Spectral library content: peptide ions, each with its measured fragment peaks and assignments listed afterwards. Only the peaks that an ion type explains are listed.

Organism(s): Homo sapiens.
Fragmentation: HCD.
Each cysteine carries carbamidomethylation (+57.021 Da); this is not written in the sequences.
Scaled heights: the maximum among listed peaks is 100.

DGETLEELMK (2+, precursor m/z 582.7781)
129.103 20 y_1-H2O
130.087 11 y_1-NH3
145.061 13 a_2
147.113 42 y_1
173.056 52 b_2
278.155 24 y_2
284.090 22 b_3-H2O
302.099 24 b_3
385.136 16 b_4-H2O
403.147 19 b_4
520.282 16 y_4
649.327 95 y_5
762.412 64 y_6
863.459 100 y_7
Confidence: high, 90%